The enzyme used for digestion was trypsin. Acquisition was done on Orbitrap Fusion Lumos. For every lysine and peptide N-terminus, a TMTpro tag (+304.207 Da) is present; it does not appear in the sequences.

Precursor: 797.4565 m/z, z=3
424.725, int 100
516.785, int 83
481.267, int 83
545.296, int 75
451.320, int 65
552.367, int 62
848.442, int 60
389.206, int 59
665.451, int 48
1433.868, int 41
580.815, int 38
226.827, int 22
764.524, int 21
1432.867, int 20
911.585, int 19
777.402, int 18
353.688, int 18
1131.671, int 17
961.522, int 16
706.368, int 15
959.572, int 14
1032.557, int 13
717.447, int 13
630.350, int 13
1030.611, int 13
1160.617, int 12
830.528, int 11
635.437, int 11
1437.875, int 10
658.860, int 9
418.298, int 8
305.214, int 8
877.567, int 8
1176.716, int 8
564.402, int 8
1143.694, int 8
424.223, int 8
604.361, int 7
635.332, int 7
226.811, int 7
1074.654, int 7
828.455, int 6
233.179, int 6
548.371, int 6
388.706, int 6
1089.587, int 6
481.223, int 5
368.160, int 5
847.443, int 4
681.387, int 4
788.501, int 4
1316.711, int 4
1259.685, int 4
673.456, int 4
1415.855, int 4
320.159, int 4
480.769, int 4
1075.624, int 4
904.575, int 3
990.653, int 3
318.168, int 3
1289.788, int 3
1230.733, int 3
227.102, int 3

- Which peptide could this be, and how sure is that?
  DSAGAAALAGAVGYFVLTK
Estimated confidence: 0.99

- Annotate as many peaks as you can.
    451.320 y1
  552.367 y2
  665.451 y3
  764.524 y4
  911.585 y5
  1074.654 y6
  1131.671 y7
  1230.733 y8
  635.332 b4
  706.368 b5
  777.402 b6
  848.442 b7
  961.522 b8
  1032.557 b9
  1089.587 b10
  1160.617 b11
  1259.685 b12
  1316.711 b13
  320.159 int(VGY)
  368.160 int(GYF)
  305.214 cleaved tag
Likely co-fragmented peptide: LGELLEALK [z=2] - y2 564.402, b3 604.361, y3 635.437, b4 717.447, b5 830.528, y5 877.567, b6 959.572, y6 990.653, b7 1030.611, b8 1143.694, y8 1176.716